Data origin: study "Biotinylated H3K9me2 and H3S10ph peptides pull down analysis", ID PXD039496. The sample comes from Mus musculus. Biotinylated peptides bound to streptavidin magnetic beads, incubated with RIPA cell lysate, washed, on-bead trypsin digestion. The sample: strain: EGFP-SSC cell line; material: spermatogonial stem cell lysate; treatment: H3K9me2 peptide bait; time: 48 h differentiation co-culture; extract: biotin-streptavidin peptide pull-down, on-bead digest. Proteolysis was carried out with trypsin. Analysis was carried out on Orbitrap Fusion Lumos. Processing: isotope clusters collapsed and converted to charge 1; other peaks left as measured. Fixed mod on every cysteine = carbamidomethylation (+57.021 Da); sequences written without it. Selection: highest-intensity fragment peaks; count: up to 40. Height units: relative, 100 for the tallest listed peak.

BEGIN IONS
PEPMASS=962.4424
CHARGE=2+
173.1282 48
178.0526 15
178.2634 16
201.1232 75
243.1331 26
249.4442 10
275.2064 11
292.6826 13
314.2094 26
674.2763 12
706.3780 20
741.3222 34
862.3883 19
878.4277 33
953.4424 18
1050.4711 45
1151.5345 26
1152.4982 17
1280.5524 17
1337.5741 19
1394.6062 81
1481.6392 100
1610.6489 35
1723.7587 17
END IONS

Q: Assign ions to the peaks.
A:
y2	275.2064
y6	706.3780
y8	878.4277
y10	1050.4711
y11	1151.5345
y12	1280.5524
y13	1337.5741
y14	1394.6062
y15	1481.6392
y15(2+)	741.3222
y16	1610.6489
y17	1723.7587
y17(2+)	862.3883
b2	201.1232
b3	314.2094
a2	173.1282
precursor-H2O(2+)	953.4424
int. LE	243.1331

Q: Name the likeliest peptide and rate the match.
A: TVLESGGETGDGDNDTTKK
Certainty: 0.99
Other contenders: none close

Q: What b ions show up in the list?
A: b2 and b3.